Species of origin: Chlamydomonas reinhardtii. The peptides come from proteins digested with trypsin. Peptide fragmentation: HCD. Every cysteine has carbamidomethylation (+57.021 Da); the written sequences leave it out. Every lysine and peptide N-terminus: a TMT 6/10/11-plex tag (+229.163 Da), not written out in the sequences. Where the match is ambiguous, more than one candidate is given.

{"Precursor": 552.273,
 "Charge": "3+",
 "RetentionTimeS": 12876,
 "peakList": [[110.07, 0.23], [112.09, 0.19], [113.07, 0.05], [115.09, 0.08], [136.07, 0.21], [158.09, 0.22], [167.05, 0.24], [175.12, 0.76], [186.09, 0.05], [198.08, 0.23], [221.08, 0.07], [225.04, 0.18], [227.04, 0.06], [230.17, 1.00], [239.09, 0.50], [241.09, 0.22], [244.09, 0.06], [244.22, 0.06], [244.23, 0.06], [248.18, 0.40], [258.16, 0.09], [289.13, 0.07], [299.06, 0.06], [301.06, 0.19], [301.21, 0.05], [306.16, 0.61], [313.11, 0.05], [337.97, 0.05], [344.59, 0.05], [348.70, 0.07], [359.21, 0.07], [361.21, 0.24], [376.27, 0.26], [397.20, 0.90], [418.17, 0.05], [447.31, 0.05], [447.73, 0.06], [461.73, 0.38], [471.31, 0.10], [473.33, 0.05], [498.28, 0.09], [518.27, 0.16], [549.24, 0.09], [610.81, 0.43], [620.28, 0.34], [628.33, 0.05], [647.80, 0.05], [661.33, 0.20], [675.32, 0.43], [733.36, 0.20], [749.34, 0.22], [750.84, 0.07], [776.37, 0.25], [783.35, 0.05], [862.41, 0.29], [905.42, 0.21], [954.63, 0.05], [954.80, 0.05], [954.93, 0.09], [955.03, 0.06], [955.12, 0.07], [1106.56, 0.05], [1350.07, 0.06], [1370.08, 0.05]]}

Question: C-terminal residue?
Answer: Arginine, i.e. R.

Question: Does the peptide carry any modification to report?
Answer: No, there is none to report.

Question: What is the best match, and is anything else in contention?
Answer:
- ERYDEIANEMR, probability 99%

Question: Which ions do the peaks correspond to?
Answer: whole tag (230.17); b4++ (397.20); y1 (175.12); y2 (306.16); b8++ (610.81); b9++ (675.32); b5++ (461.73); y5 (620.28); y7 (862.41); b4-NH3 (776.37); y1-NH3 (158.09); imm. Y (136.07); b5-NH3 (905.42); y6 (733.36); imm. R-NH3 (112.09); b6++ (518.27); b2++ (258.16); y4 (549.24); b2-NH3 (498.28); b1 (359.21); y2-NH3 (289.13); NE internal (244.09); b7 (1106.56); AN internal (186.09); y3-NH3 (418.17)

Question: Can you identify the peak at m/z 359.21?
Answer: Ion b1 is the peak at m/z 359.21: the first residue (E), charge 1+.

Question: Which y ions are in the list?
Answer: y1, y2, y4, y5, y6 and y7.

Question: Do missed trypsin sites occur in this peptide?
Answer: 1, after R2.

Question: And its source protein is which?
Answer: Elongation factor Tu, chloroplastic (CHLRE_12g498600v5, A0A2K3D3E1), residues 211 to 221 (other genes whose proteins hold it: 2).